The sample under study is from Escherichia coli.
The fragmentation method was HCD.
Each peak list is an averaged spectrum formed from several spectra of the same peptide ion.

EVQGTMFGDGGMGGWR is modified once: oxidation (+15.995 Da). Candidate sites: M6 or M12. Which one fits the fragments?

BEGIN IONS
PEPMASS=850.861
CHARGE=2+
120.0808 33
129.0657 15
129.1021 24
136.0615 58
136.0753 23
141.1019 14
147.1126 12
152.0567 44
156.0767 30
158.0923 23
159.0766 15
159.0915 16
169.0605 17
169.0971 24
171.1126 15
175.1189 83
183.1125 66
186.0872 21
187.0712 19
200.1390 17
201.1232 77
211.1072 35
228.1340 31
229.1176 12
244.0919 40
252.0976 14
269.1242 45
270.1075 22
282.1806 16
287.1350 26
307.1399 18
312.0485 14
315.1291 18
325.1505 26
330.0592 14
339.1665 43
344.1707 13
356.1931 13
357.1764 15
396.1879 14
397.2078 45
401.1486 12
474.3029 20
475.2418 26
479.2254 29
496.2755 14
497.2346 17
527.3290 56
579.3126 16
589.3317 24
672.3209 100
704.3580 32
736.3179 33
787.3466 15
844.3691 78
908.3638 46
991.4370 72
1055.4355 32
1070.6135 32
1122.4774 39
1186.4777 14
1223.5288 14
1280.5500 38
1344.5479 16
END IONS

The location is M12: EVQGTMFGDGGM(ox)GGWR. The observation of y7 at 736.3179, y9 at 908.3638 and y10 at 1055.4355 is consistent with M12 and inconsistent with M6.

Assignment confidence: 99%
Assignments:
imm. F 120.0808
y1-NH3 158.0923
imm. W 159.0915
y1 175.1189
a2 201.1232
b2-H2O 211.1072
b2 229.1176
int(QGT-H2O) 269.1242
int(QGT) 287.1350
b3-H2O 339.1665
y2-NH3 344.1707
b3 357.1764
b4-H2O 396.1879
y4 475.2418
b5-H2O 497.2346
y7-CH4SO 672.3209
y7 736.3179
y8-CH4SO 787.3466
y9-CH4SO 844.3691
y9 908.3638
y10-CH4SO 991.4370
y10 1055.4355
y11-CH4SO 1122.4774
y11 1186.4777
y12-CH4SO 1223.5288
y13-CH4SO 1280.5500
y13 1344.5479